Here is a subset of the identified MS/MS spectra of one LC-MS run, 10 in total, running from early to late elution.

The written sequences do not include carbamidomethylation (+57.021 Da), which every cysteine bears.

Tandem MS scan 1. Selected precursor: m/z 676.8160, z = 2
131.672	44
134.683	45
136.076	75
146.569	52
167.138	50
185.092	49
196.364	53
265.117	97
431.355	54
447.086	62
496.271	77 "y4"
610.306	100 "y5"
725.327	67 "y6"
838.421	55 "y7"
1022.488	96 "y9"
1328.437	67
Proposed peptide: TNDPSIDNPHSR
Certainty: 90%
Theoretical neutral mass: 1351.6117 Da; Bonds covered: 5 of 11; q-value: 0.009

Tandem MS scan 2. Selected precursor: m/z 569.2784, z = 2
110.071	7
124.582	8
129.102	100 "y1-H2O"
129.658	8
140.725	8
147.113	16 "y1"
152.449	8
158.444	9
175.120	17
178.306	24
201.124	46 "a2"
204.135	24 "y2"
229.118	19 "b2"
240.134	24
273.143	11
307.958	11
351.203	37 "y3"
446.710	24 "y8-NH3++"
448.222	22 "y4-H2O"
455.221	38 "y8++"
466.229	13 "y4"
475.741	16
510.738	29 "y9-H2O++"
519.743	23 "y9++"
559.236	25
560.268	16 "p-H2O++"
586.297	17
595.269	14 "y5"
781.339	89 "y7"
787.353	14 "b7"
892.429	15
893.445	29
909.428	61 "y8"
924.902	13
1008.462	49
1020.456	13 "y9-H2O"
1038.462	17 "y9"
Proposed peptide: VEKGEEDFGK
Certainty: 99%
Theoretical neutral mass: 1136.5350 Da; Bonds covered: 8 of 9; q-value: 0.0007

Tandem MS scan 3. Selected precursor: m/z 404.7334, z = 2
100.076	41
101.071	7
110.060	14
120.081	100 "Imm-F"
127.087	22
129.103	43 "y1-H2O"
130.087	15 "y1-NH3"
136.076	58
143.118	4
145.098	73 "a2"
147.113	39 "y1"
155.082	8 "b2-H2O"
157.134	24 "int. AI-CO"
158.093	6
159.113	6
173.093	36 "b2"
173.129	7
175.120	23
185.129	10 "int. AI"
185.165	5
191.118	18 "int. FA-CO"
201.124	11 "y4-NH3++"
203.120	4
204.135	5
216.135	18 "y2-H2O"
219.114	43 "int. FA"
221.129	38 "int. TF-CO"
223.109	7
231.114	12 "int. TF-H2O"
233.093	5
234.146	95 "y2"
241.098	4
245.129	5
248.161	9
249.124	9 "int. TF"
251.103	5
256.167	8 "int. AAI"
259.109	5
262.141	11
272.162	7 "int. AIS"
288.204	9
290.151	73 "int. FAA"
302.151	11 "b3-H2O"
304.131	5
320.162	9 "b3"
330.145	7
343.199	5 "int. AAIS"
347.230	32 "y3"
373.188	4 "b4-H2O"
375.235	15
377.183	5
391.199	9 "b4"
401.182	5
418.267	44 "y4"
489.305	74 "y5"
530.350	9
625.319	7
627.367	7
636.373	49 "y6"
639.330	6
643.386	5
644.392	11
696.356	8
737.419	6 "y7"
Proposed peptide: ATFAAISK
Certainty: 99%
Theoretical neutral mass: 807.4491 Da; Bonds covered: 7 of 7; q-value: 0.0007

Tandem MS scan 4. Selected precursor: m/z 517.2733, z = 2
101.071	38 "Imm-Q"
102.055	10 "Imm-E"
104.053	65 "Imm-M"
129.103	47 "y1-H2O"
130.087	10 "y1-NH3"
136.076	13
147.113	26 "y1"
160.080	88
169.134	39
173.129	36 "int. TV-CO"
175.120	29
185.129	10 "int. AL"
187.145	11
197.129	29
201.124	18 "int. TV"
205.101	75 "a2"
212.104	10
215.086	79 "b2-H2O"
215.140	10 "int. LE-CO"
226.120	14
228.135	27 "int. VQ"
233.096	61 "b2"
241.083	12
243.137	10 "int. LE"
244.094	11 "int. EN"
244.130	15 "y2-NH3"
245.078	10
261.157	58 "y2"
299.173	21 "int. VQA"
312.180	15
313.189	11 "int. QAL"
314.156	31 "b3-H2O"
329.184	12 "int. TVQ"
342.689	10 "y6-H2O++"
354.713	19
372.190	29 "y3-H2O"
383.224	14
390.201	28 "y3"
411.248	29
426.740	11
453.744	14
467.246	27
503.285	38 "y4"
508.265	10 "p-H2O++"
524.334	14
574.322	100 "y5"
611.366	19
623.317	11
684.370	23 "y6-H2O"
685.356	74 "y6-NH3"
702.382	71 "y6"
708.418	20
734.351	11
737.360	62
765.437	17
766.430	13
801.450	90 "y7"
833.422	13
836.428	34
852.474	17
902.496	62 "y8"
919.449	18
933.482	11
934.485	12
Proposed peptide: MTVQALENK
Certainty: 99%
Theoretical neutral mass: 1032.5274 Da; Bonds covered: 8 of 8; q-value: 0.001

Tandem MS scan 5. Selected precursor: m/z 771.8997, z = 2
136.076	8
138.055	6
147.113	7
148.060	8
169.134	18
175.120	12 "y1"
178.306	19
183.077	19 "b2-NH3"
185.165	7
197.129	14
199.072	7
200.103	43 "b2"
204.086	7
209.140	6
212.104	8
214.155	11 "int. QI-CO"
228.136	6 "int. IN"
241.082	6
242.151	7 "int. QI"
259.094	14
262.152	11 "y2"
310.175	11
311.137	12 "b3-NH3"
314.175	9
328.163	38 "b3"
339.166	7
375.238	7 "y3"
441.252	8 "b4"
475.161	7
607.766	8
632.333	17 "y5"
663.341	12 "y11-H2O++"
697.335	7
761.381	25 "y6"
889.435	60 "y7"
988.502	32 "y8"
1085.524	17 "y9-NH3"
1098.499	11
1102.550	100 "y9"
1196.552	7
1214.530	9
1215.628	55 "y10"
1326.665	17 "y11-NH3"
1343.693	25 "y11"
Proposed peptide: AQQINVQEQEISR
Certainty: 99%
Theoretical neutral mass: 1541.7798 Da; Bonds covered: 10 of 12; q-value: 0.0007

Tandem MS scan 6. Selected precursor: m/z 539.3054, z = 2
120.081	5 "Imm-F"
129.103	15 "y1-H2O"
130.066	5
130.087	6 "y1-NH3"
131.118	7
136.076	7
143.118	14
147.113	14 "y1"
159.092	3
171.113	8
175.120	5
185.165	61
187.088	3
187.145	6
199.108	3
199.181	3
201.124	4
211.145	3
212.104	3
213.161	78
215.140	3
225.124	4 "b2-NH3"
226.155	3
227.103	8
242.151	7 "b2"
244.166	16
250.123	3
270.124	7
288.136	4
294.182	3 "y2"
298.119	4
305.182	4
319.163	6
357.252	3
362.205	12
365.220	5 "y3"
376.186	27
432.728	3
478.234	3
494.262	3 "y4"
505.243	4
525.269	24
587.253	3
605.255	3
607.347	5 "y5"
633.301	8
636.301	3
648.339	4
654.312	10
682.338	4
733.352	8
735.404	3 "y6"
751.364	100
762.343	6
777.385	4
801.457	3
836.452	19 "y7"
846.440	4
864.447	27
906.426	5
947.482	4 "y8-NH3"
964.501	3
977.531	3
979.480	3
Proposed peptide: LQTQLEAFK
Certainty: 90%
Theoretical neutral mass: 1076.5866 Da; Bonds covered: 7 of 8; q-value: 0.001

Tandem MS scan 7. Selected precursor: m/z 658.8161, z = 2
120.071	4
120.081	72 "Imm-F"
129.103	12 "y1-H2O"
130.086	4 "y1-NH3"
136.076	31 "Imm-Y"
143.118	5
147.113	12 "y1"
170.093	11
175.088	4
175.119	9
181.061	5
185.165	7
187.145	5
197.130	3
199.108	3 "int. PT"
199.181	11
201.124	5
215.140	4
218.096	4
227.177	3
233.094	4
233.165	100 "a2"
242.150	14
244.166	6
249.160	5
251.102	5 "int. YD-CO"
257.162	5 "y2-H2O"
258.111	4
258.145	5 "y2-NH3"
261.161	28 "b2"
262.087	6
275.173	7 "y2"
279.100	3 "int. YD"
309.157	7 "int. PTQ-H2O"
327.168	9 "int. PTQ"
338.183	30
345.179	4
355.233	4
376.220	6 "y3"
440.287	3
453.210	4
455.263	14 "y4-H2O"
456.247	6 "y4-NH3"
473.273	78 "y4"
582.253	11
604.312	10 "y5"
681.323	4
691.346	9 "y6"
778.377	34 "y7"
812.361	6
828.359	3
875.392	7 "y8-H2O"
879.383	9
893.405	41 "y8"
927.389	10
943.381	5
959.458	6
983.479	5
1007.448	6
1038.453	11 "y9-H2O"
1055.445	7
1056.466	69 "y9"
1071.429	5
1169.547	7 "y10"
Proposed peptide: FLYDSSMPTQK
Certainty: 99%
Theoretical neutral mass: 1315.6118 Da; Bonds covered: 10 of 10; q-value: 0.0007

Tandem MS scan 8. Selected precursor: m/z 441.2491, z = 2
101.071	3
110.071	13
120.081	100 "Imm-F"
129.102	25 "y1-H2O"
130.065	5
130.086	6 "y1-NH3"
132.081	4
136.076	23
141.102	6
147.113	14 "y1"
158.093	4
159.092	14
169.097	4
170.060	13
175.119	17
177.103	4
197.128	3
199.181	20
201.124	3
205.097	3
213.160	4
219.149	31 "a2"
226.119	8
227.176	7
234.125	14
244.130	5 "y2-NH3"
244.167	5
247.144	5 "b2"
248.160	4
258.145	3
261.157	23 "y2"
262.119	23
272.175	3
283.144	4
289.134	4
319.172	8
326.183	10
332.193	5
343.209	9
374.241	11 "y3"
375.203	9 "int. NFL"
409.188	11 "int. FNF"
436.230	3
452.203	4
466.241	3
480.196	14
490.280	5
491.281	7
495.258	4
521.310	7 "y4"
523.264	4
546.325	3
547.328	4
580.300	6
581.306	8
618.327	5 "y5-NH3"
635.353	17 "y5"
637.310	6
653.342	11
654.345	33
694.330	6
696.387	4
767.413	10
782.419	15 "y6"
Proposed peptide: VFNFLNK
Certainty: 99%
Theoretical neutral mass: 880.4807 Da; Bonds covered: 6 of 6; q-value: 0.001

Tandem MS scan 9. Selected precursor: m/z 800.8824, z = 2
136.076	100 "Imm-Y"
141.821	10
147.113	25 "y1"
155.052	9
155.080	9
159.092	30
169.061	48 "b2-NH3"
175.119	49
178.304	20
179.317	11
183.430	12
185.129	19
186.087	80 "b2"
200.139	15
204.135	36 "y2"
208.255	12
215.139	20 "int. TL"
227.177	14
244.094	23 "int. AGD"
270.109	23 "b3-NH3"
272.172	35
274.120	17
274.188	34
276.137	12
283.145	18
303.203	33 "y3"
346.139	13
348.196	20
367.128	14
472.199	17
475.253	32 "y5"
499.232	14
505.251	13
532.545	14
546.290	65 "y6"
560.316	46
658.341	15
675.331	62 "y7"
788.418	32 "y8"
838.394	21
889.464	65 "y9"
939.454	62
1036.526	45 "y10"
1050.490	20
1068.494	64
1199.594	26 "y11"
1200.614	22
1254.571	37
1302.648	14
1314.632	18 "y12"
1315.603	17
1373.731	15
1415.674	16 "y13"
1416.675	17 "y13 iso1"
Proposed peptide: GQTDYFTLEAGDVGK
Certainty: 99%
Theoretical neutral mass: 1599.7417 Da; Bonds covered: 12 of 14; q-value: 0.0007

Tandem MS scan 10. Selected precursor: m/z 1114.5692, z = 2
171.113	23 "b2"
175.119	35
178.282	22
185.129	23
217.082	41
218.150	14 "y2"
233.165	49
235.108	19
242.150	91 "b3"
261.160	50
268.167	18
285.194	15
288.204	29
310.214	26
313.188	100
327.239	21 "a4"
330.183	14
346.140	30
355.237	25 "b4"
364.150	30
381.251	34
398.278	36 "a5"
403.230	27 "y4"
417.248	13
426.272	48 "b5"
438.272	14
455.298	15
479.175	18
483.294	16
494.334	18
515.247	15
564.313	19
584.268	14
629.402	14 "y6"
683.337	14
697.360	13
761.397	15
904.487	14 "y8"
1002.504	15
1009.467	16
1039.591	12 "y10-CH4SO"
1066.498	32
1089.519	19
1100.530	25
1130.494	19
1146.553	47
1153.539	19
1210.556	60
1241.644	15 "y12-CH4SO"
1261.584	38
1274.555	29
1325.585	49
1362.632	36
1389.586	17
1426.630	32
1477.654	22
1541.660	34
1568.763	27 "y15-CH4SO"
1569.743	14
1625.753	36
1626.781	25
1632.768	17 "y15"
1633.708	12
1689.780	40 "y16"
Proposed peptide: LGALALGPDDSDAQQM(+15.99)LLNAAK
Certainty: 90%
Theoretical neutral mass: 2227.1154 Da; Bonds covered: 10 of 21; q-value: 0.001

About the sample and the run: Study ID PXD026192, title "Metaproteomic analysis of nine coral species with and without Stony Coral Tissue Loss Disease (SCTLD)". Coral skeleton with tissue was lysed in 5% SDS by brushing and tip sonication, then reduced (DTT), alkylated (CAA) and trypsin-digested on micro S-traps; label-free bottom-up LC-MS/MS on an Orbitrap Fusion Lumos. Sample details: organism: Colpophyllia natans; material: coral nubbin (tissue with skeleton). The protein sample was treated with trypsin for digestion. The data come from Orbitrap Fusion Lumos.